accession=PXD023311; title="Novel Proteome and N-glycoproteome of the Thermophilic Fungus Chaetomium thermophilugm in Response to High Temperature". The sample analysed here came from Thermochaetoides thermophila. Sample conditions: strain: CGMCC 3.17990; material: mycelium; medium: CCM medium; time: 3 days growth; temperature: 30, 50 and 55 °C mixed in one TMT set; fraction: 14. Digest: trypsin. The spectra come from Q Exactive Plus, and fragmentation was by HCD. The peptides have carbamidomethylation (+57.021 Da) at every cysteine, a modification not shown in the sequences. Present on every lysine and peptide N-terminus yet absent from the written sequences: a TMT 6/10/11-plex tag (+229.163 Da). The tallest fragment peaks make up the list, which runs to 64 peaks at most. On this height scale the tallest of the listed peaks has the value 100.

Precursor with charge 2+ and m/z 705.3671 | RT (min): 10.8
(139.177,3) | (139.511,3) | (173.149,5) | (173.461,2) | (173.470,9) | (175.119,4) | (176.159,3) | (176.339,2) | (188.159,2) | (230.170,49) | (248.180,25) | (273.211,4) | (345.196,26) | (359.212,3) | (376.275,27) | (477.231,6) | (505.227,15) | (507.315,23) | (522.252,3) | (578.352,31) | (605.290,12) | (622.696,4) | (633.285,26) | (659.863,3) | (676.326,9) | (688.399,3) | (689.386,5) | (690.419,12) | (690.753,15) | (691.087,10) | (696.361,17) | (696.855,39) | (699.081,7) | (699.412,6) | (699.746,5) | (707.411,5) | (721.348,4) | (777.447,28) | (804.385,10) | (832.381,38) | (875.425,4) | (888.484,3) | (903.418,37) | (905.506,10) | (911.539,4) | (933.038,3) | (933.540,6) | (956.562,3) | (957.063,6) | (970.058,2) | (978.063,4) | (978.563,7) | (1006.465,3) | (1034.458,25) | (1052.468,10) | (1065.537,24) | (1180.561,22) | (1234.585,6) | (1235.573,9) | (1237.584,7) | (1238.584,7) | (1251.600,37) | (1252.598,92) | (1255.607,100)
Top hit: DCQAQAMK
ID confidence: 0.99
Modified residues: only the fixed ones; Elemental formula: C52[13C]8H102N14[15N]2O18S2; Theoretical neutral mass: 1408.7209 Da; Cleavages seen: 6 of 7; Residues the ladder does not order: A4-Q5
Peak labels: 230.170 = intact tag, 345.196 = b1, 376.275 = y1, 477.231 = a2, 505.227 = b2, 507.315 = y2, 578.352 = y3, 605.290 = a3, 633.285 = b3, 688.399 = y4-H2O, 689.386 = y4-NH3, 696.361 = p-H2O++, 696.855 = p-NH3++, 777.447 = y5, 804.385 = a5, 832.381 = b5, 875.425 = a6, 888.484 = y6-NH3, 903.418 = b6, 905.506 = y6, 1006.465 = a7, 1034.458 = b7, 1065.537 = y7